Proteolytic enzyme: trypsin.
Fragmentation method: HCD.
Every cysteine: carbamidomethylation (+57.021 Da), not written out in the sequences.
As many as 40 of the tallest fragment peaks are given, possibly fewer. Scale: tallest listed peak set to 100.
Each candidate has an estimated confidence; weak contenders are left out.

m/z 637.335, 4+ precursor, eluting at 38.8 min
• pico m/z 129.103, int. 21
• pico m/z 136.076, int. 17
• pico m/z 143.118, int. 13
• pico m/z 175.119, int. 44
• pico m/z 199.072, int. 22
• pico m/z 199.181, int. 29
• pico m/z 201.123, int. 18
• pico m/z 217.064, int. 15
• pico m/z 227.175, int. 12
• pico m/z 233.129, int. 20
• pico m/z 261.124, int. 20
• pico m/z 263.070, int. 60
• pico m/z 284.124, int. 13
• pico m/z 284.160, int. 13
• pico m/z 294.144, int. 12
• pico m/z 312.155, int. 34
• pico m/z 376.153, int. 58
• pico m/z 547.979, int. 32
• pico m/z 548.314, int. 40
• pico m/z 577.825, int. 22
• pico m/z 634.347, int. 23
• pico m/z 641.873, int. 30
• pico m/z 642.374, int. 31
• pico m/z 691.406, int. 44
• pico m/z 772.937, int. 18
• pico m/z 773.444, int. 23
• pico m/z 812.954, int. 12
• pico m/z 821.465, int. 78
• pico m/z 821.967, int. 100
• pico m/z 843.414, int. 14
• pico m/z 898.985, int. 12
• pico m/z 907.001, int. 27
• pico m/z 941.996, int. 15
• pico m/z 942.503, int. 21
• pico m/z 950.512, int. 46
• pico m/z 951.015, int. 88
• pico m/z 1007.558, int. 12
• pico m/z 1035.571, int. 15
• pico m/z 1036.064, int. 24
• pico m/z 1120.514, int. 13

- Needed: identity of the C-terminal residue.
  Arginine, written R.

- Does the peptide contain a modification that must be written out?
  Yes. Modification(s): oxidation on M1.

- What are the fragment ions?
  175.119 (y_1+) | 577.825 (y_9++) | 641.873 (y_10++) | 691.406 (y_11++) | 772.937 (y_12++) | 821.465 (y_13++) | 547.979 (y_13+++) | 907.001 (y_15++) | 950.512 (y_16++) | 1035.571 (y_18++) | 263.070 (b_2+) | 376.153 (b_3+) | 812.954 (y_13-NH3++) | 941.996 (y_16-NH3++) | 199.072 (b_2-CH4SO+) | 312.155 (b_3-CH4SO+) | 201.123 (internal LS) | 233.129 (internal PY-CO) | 261.124 (internal PY) | 136.076 (immonium Y) | 548.314 (y_13+++ 13C) | 642.374 (y_10++ 13C) | 773.444 (y_12++ 13C) | 821.967 (y_13++ 13C) | 942.503 (y_16-NH3++ 13C) | 951.015 (y_16++ 13C) | 1036.064 (y_18++ 13C)

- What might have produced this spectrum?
  M[Oxidation]DITGLSGNPYVKVNVYYGRKR - 0.99